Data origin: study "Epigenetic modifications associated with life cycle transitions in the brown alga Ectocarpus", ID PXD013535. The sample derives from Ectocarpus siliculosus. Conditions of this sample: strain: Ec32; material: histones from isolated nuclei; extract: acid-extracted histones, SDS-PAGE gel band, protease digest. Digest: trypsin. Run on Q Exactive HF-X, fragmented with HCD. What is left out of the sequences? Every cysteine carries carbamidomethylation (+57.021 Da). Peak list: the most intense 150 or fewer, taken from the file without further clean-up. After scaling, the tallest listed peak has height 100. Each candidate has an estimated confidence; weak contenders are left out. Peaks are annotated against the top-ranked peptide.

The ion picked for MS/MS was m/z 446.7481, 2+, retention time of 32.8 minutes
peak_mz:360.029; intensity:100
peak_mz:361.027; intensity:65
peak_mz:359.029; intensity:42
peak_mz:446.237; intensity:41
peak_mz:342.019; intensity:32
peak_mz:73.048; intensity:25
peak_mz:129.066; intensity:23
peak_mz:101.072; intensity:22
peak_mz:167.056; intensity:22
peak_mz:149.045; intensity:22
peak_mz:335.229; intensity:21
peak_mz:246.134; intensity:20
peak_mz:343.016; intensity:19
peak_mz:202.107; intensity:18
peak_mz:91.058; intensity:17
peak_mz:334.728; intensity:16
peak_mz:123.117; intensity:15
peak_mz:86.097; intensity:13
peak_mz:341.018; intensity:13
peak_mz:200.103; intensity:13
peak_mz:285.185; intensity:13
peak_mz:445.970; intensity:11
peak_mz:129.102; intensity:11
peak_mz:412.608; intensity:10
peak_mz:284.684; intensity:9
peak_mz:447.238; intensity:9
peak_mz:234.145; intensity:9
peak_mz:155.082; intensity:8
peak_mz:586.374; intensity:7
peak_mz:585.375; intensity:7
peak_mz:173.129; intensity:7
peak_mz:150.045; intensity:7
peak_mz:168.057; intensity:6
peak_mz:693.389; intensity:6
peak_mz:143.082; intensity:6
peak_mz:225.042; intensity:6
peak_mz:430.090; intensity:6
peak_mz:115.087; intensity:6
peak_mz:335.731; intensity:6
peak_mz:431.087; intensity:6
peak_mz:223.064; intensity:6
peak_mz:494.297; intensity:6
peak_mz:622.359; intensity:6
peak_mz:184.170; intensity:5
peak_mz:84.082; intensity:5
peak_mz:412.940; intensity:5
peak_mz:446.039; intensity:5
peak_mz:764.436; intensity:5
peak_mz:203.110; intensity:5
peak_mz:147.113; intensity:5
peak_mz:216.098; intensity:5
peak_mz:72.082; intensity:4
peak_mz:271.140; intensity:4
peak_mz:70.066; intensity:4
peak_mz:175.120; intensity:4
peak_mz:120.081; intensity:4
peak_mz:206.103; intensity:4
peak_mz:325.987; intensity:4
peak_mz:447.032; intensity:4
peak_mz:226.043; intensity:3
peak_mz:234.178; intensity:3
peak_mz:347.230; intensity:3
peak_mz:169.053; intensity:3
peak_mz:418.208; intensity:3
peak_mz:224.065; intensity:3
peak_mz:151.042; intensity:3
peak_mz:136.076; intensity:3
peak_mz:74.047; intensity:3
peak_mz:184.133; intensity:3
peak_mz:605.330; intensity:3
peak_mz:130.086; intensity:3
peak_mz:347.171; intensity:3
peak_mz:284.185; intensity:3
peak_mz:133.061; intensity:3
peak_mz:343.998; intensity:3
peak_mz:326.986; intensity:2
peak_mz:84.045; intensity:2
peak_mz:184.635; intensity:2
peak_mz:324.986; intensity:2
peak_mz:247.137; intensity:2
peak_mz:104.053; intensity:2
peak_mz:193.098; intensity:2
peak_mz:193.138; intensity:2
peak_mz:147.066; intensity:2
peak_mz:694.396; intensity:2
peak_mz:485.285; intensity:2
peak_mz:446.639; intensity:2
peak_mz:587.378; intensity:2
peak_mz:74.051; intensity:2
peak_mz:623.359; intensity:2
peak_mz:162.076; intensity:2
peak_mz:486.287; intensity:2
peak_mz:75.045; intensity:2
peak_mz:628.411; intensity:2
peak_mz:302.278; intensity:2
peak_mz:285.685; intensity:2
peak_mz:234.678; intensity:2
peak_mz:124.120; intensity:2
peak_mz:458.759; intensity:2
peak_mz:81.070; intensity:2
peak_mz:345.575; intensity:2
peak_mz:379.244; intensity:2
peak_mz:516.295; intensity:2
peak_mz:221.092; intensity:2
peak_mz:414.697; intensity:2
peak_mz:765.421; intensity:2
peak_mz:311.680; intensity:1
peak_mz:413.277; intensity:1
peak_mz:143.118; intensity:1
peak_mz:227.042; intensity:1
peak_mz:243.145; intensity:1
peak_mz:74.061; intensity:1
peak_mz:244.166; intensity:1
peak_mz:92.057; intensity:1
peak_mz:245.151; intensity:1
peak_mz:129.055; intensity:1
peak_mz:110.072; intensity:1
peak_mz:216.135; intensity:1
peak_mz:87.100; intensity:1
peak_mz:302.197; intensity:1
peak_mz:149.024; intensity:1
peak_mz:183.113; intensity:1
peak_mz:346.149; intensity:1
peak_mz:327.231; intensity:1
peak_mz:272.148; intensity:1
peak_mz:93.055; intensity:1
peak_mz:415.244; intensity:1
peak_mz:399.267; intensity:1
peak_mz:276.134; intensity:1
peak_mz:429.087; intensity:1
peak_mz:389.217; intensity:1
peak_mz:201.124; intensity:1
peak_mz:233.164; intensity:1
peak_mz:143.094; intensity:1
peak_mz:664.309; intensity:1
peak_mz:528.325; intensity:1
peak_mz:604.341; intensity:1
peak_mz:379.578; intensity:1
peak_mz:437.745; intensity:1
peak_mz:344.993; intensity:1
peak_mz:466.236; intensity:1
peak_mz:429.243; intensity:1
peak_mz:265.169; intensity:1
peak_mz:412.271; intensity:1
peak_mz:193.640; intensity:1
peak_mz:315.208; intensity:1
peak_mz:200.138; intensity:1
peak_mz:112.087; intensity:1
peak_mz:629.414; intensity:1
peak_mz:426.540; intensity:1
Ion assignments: 84.045 = Q-NH3 immonium; 84.082 = K-NH3 immonium; 86.097 = L/I immonium; 87.100 = L/I immonium 13C; 101.072 = a2; 120.081 = F immonium; 129.066 = b2; 129.102 = y1-H2O; 130.086 = y1-NH3; 147.113 = y1; 200.103 = b3; 216.135 = y2-H2O; 234.145 = y2; 243.145 = a4; 271.140 = b4; 311.680 = y5(2+); 347.230 = y3; 437.745 = parent-H2O(2+); 494.297 = y4; 604.341 = y5-H2O; 605.330 = y5-NH3; 622.359 = y5; 623.359 = y5 13C; 693.389 = y6; 694.396 = y6 13C; 764.436 = y7
Top candidate: GAAAQFISK
Conf.: confident, 99%
Also possible: none
Modified residues: none
Error: +0.3 ppm
Explained intensity: 16%
Cleavages seen: 7 of 8
Protein match: NADH dehydrogenase [ubiquinone] 1 beta subcomplex subunit 9 (Esi_0148_0062, D8LFF1)
Taxon: Ectocarpus siliculosus
Observed mass: 891.482 Da
Order taken from the database: G1-A2